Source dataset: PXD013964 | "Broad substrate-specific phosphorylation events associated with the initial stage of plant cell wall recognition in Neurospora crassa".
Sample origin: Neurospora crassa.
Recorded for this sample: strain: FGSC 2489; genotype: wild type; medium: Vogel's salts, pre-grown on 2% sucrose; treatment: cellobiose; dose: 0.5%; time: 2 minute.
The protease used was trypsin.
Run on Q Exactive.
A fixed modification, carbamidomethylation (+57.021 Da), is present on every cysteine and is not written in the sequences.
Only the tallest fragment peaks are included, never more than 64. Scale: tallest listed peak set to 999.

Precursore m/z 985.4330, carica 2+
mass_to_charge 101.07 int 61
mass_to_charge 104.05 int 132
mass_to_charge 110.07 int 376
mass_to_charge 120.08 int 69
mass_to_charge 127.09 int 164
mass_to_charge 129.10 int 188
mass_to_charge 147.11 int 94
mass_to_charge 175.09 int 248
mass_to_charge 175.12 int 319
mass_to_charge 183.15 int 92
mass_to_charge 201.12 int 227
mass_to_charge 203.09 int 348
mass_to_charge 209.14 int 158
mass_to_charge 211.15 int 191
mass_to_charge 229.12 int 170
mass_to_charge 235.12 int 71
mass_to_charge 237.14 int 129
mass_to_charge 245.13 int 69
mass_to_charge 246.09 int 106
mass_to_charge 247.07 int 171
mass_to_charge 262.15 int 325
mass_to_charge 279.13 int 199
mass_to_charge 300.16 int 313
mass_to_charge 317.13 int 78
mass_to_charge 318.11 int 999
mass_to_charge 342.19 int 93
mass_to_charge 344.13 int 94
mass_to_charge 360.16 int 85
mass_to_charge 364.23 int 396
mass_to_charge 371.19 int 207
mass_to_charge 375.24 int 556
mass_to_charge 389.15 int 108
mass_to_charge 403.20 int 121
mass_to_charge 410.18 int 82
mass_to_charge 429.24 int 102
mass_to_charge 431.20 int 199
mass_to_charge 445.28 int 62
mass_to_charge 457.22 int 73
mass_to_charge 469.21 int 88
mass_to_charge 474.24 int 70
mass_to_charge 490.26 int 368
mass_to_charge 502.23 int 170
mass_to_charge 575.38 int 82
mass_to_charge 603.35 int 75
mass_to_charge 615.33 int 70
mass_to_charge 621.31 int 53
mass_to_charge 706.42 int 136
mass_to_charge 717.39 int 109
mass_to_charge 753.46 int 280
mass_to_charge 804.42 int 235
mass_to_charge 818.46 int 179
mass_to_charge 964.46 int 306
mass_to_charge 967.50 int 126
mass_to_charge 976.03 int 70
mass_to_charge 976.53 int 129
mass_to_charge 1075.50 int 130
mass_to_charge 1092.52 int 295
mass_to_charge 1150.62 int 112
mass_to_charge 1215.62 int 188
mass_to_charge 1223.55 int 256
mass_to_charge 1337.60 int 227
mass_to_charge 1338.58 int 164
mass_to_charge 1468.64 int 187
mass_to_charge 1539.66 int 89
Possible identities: {"AMDLAMNMQCSNIDISR": "firm"}
Modified residues: only the fixed ones
Calculated monoisotopic mass: 1968.8526 Da
Error: -0.6 ppm
Cleavages seen: 15 of 16
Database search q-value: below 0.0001
Stretches of unproven order: A1-M2
Labelled peaks: y1 175.12 | y2 262.15 | y3 375.24 | y4 490.26 | y5 603.35 | y6 717.39 | y7 804.42 | y8 964.46 | y9 1092.52 | y10 1223.55 | y11 1337.60 | y12 1468.64 | y13 1539.66 | b2 203.09 | b3 318.11 | b4 431.20 | b5 502.23 | y2-NH3 245.13 | y9-NH3 1075.50 | a2 175.09 | a4 403.20 | a5 474.24 | int. IS 201.12 | int. DL 229.12 | int. MN 246.09 | int. MD 247.07 | int. DLA 300.16 | int. AMN 317.13 | int. MDL 360.16 | int. IDIS 429.24 | immonium Q 101.07 | immonium M 104.05